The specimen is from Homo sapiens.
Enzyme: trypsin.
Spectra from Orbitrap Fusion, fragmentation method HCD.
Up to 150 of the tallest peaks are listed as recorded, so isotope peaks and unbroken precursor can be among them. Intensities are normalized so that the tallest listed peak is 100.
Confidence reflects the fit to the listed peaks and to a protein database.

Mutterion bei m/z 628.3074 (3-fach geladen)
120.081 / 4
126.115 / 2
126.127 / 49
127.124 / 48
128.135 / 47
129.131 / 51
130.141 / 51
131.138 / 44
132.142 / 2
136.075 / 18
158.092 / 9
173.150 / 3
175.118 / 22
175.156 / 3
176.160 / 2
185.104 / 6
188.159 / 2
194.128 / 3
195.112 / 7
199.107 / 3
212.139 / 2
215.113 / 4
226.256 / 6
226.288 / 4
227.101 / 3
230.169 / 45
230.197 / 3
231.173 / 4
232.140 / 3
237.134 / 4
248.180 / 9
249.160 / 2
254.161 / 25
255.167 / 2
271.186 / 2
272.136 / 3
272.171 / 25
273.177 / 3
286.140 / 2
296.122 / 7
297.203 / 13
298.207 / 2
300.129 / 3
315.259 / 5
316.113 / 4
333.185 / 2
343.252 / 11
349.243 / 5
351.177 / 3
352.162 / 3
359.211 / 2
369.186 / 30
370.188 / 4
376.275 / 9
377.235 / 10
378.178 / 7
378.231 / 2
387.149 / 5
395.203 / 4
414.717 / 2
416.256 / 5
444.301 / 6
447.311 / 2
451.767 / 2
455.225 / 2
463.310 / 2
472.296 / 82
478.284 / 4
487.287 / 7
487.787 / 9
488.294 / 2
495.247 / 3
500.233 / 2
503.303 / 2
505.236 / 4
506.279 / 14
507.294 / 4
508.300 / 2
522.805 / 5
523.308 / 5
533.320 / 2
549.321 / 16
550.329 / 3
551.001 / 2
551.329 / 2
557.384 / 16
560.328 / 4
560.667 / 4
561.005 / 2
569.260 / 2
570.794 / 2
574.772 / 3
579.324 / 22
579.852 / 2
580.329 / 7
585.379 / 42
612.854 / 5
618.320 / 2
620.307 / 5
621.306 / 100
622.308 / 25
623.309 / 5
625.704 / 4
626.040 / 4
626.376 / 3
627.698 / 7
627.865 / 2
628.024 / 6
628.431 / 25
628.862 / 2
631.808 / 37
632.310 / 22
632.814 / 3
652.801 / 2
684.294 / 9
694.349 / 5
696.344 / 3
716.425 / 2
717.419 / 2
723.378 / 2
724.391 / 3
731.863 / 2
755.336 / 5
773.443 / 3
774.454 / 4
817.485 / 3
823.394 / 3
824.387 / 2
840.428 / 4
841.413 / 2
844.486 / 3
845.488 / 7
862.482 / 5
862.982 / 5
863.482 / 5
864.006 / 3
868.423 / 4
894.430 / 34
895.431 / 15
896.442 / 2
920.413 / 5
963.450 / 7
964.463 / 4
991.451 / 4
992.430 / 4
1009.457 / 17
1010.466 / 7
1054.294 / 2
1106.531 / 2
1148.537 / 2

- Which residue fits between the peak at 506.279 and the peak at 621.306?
  The peaks are 115.027 apart, matching aspartate (D) with residue mass 115.027.

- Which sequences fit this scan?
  {"(+229.16)-FEDPRDAEDAIYGR": "99%"}

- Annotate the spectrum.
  [(175.12, "y1"), (232.14, "y2"), (395.20, "y3"), (579.32, "y5"), (694.35, "y6"), (823.39, "y7"), (894.43, "y8"), (1009.46, "y9"), (505.24, "y9^2+"), (631.81, "y11^2+"), (377.24, "b1"), (506.28, "b2"), (621.31, "b3"), (495.25, "b6^2+"), (652.80, "b9^2+"), (158.09, "y1-NH3"), (215.11, "y2-NH3"), (378.18, "y3-NH3"), (991.45, "y9-H2O"), (992.43, "y9-NH3"), (1148.54, "y10-NH3"), (574.77, "y10-NH3^2+"), (349.24, "a1"), (478.28, "a2"), (316.11, "internal DAE"), (369.19, "internal DPR"), (387.15, "internal AEDA"), (684.29, "internal PRDAED"), (120.08, "immonium F"), (136.08, "immonium Y"), (230.17, "tag ion"), (126.12, "tag reporter"), (126.13, "tag reporter"), (127.12, "tag reporter"), (128.14, "tag reporter"), (129.13, "tag reporter"), (130.14, "tag reporter"), (131.14, "tag reporter"), (132.14, "tag reporter iso1"), (231.17, "tag ion iso1"), (370.19, "internal DPR iso1"), (580.33, "y5 iso1"), (622.31, "b3 iso1"), (623.31, "b3 iso2"), (632.31, "y11^2+ iso1"), (632.81, "y11^2+ iso2"), (895.43, "y8 iso1"), (1010.47, "y9 iso1")]

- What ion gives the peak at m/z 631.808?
  m/z 631.808: y11^2+, the last 11 residues (PRDAEDAIYGR), charge 2+.